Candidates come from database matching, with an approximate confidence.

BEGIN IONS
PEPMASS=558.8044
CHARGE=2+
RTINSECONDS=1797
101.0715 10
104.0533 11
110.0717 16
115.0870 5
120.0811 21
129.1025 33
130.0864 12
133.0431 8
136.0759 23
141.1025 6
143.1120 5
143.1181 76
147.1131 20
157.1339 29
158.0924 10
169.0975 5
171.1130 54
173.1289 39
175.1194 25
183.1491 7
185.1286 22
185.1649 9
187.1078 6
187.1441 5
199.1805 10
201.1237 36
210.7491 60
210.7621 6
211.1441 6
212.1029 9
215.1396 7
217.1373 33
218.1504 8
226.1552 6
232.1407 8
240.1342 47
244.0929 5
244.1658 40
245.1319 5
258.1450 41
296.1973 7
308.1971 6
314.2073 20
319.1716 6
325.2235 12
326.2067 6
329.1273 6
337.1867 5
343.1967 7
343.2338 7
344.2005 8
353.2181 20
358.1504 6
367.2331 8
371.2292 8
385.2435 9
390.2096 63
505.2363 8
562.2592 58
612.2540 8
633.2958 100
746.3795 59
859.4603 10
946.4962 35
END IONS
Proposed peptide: AVSLLAGDASGR
Conf.: secure
Formula: C46H81N15O17
Monoisotopic mass: 1115.5935 Da
Explained intensity: 64%
Backbone bonds with an ion: 10 of 11
Neutral mass: 1115.594 Da
Assignments: 143.1181 a2 | 157.1339 LA-CO internal | 158.0924 y1-NH3 | 169.0975 VS-H2O internal | 171.1130 b2 | 173.1289 SL-CO internal | 175.1194 y1 | 185.1286 LA internal | 187.1078 VS internal | 201.1237 SL internal | 232.1407 y2 | 240.1342 b3-H2O | 244.0929 AGD internal | 258.1450 b3 | 296.1973 SLL-H2O internal | 314.2073 SLL internal | 319.1716 y3 | 343.2338 a4 | 353.2181 b4-H2O | 371.2292 b4 | 385.2435 SLLA internal | 390.2096 y4 | 505.2363 y5 | 562.2592 y6 | 633.2958 y7 | 746.3795 y8 | 859.4603 y9 | 946.4962 y10

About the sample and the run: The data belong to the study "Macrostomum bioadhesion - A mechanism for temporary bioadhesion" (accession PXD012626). Organism of origin: Macrostomum lignano. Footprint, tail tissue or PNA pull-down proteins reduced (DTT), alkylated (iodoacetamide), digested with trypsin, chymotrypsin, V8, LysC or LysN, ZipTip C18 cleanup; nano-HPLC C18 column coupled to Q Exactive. Recorded for this sample: strain: DV1. Protein digestion was performed with trypsin. Instrument = Q Exactive; fragmentation = HCD.